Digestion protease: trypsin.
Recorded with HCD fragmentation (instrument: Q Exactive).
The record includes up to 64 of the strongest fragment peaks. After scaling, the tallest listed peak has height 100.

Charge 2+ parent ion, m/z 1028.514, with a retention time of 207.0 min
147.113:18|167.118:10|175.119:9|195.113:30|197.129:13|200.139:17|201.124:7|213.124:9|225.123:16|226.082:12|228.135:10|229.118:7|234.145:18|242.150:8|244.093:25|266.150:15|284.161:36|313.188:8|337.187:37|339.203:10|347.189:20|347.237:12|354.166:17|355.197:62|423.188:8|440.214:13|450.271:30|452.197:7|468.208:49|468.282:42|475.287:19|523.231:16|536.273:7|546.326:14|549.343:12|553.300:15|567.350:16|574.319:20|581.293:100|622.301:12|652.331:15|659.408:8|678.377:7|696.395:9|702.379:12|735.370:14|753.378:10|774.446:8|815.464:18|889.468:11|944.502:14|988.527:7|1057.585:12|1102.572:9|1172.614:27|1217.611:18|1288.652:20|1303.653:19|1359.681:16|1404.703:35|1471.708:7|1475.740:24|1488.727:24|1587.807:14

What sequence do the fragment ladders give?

The precursor, m/z 1028.514 with charge state 2+, has neutral mass 2055.013 Da.

y-ion ladder, read starting at the C-terminus, from H2O plus a proton (19.018):
y1 147.113: +128.095 = K
y3 347.189: +200.076 = a mass that would fit A + E
y5 574.319: +227.130 = a mass that would fit A + R, or L/I + N, or Q + V
y6 702.379: +128.060 = Q
y7 815.464: +113.085 = L/I
y8 944.502: +129.038 = E
y9 1057.585: +113.083 = L/I
y10 1172.614: +115.029 = D
y11 1303.653: +131.039 = M
y12 1404.703: +101.050 = T
y13 1475.740: +71.037 = A
Remainder from the last y ion to MH+: 580.28 = a gap (residues unknown)

The b series goes from the N-terminus, and its starting value is a proton (1.007):
b ion 225.123: +224.116 = a gap (residues unknown)
b ion 354.166: +129.043 = E
b ion 468.208: +114.042 = N
b ion 581.293: +113.085 = L/I
b ion 652.331: +71.038 = A
b ion 753.378: +101.047 = T

These singly charged ions give only part of the sequence: [224.116 Da]ENLATMDLELQ[227.130 Da][200.076 Da]K. I and L are not distinguished.

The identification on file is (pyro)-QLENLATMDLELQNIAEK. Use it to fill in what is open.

(pyro)-QL weighs 224.116, for the gap of 224.116.
NI weighs 227.127, for the gap of 227.130.
AE weighs 200.080, for the gap of 200.076.
Its calculated mass is 2055.019 Da, and the precursor gives 2055.013.

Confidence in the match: 99%
Peak assignments:
147.113,y1
347.189,y3
574.319,y5
702.379,y6
815.464,y7
944.502,y8
1057.585,y9
1172.614,y10
1303.653,y11
1404.703,y12
1475.740,y13
225.123,b2
354.166,b3
468.208,b4
581.293,b5
652.331,b6
753.378,b7
735.370,b7-H2O
197.129,a2
440.214,a4
553.300,a5